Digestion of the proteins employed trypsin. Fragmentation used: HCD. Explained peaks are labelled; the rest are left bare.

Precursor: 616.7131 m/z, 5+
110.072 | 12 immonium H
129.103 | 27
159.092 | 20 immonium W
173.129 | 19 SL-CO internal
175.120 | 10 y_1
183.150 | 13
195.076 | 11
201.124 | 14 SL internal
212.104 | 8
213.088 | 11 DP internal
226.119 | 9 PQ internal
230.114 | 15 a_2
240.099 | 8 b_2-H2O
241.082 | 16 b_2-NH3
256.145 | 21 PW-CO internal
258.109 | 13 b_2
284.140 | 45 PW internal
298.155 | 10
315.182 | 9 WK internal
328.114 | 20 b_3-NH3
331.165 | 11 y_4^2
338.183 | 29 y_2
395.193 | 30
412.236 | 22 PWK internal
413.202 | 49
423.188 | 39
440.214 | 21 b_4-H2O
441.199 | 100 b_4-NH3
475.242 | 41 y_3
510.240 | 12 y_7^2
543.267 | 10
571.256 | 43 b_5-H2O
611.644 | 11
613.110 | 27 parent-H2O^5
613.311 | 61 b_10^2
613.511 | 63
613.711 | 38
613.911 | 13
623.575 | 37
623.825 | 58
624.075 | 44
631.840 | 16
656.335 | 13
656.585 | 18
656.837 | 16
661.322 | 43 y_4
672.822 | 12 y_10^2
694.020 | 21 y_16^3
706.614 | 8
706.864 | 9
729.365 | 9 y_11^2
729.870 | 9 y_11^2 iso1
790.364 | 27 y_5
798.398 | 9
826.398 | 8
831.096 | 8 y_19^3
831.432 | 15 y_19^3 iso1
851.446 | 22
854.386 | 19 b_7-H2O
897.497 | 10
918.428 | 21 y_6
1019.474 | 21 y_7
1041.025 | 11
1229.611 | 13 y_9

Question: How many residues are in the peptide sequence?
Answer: 24 residues long.

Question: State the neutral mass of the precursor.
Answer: 3078.529 Da; that is (m/z − 1.00728) times 5.

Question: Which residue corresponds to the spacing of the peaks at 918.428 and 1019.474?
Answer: Difference 101.046, in line with threonine (T) (residue mass 101.048).

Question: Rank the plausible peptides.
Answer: QESLMPWKPQLFHLDPITQEWHYR - 99%

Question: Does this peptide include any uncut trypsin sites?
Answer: It has none.

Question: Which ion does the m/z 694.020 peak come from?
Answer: The ion y_16^3 accounts for m/z 694.020: the last 16 residues (PQLFHLDPITQEWHYR), charge 3+.

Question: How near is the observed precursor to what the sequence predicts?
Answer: The error is +3.8 ppm relative to the theoretical m/z of 616.7108.

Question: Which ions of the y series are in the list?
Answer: y1, y2, y3, y4, y5, y6, y7, y9, y10, y11, y16 and y19.